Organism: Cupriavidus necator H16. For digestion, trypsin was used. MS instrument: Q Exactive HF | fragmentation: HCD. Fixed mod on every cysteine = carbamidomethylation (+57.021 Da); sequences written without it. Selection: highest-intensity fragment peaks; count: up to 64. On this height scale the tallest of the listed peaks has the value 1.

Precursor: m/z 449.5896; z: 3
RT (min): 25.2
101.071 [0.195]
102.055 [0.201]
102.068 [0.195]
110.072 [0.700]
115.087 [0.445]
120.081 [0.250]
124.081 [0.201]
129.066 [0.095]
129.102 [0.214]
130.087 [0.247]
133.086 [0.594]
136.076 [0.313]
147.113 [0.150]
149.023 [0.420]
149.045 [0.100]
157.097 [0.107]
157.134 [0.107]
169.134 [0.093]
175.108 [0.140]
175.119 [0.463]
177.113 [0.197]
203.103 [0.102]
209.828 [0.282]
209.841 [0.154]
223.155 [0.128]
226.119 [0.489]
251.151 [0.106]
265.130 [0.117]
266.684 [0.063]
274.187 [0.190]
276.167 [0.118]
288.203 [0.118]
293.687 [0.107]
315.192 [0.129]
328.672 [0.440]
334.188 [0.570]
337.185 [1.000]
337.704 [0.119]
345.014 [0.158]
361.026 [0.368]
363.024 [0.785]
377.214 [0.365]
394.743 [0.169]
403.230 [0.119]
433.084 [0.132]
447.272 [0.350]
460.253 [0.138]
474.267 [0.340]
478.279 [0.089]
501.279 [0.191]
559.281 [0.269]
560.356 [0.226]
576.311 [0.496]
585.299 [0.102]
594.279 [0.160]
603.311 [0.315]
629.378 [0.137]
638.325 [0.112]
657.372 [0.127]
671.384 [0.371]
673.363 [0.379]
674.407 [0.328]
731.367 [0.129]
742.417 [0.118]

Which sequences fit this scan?
PVHILNPQATTR
ID confidence: very high

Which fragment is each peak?
337.185 y6²⁺ | 110.072 H immonium | 334.188 b3 | 576.311 y5 | 175.119 y1 | 328.672 y6-NH3²⁺ | 673.363 y6 | 377.214 y3 | 447.272 b4 | 559.281 y5-NH3 | 560.356 b5 | 101.071 Q immonium | 657.372 b6-NH3 | 337.704 b6²⁺ | 276.167 y2 | 169.134 a2 | 478.279 internal-HILN

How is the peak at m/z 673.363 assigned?
Peak m/z 673.363 -> y6: the last 6 residues (PQATTR), charge 1+.